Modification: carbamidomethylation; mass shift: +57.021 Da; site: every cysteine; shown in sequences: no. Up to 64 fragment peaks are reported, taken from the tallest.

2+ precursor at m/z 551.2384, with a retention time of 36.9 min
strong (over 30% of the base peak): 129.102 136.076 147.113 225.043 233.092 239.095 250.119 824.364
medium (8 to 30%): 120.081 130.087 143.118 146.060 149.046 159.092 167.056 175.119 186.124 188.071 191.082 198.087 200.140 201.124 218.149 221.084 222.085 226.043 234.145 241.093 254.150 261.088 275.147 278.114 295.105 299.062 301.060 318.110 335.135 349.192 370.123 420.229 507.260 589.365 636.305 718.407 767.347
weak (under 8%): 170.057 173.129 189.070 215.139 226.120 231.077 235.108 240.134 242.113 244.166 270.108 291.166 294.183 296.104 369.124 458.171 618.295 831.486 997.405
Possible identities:
1. NYGMESAMAK - high, 99%
Mods: none
Chemical formula: C45H72N12O16S2
Theoretical neutral mass: 1100.4631 Da
Matched intensity: 50%
Bond coverage: 8 of 9
Neutral mass: 1100.462 Da
Peak assignments: 129.102 = y1-18 | 130.087 = y1-17 | 136.076 = Imm-Y | 147.113 = y1 | 189.070 = internal-GM | 200.140 = y2-18 | 201.124 = y2-17 | 218.149 = y2 | 250.119 = a2 | 261.088 = b2-17 | 278.114 = b2 | 318.110 = b3-17 | 335.135 = b3 | 349.192 = y3 | 420.229 = y4 | 507.260 = y5 | 618.295 = y6-18 | 636.305 = y6 | 767.347 = y7 | 824.364 = y8

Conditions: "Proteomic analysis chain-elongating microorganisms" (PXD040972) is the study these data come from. The sample: organism: Clostridium kluyveri-dominated enrichment culture; material: cell pellet; medium: mineral medium. The digest was prepared with trypsin. Peptides were fragmented with HCD and the spectra were recorded on Q Exactive.